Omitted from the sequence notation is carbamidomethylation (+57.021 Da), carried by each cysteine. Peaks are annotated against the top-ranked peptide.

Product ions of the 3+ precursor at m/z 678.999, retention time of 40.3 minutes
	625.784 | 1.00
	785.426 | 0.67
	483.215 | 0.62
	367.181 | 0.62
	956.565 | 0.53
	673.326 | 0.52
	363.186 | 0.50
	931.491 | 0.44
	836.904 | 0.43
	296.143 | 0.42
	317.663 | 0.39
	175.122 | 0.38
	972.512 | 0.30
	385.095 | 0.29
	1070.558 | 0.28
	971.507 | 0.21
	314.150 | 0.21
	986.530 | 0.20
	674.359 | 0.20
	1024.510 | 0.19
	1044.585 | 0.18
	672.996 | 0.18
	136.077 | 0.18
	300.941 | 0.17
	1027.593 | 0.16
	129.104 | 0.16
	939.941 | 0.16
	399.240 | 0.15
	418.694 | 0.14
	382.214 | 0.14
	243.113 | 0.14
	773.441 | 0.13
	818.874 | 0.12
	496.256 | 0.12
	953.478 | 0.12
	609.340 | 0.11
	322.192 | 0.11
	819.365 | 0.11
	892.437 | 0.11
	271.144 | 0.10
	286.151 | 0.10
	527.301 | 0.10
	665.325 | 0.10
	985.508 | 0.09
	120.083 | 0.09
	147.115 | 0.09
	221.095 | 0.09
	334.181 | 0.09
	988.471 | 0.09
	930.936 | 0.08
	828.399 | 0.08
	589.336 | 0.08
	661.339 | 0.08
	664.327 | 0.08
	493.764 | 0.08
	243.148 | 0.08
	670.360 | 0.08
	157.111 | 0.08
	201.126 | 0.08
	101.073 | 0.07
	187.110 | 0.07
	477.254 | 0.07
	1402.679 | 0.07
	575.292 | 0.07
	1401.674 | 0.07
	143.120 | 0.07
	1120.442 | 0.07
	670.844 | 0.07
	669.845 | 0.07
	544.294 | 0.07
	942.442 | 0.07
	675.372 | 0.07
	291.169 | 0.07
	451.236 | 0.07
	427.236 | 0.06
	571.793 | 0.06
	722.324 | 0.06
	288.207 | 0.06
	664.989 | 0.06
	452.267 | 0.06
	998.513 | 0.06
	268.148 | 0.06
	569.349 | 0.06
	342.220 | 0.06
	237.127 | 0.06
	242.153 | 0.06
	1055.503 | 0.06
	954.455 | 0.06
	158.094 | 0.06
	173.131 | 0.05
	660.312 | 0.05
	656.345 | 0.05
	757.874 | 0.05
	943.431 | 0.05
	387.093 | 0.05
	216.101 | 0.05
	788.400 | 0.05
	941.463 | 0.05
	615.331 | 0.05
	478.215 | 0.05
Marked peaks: 157.111: y1-H2O+; 158.094: y1-NH3+; 175.122: y1+; 317.663: y5++; 363.186: y3+; 382.214: b3-NH3+; 399.240: b3+; 418.694: y7++; 478.215: y4+; 483.215: y8++; 569.349: b5+; 625.784: y11++; 672.996: prec-H2O+++; 673.326: prec-NH3+++; 785.426: b7+; 818.874: y15++; 836.904: b15++; 930.936: b17++; 939.941: y17++; 1070.558: b10+; 1120.442: y10-NH3+; 1401.674: b13+; 1402.679: b13+ isotope
Peptide matches:
- RIEGITDLGDESDRDGMR (99%)
Mods: none
Chemical formula: C80H135N27O33S
Explained intensity: 41%
Protein: DNA gyrase subunit A (gyrA, A0AAW9K1X2)
Species: Carnobacterium maltaromaticum
Order not shown by the fragments: I2-E3, G4-I5, T6-D7, L8-D10, S12-D13, G16-M17

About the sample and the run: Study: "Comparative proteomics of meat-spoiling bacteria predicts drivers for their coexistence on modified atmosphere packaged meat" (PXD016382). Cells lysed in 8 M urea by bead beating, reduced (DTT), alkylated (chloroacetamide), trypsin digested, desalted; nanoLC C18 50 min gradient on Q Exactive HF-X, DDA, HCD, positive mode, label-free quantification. Experimental condition: material: bacterial cells; medium: meat simulation medium; time: exponential growth phase. Proteins were subjected to digestion with trypsin. The spectra come from Q Exactive HF-X, and fragmentation was by HCD.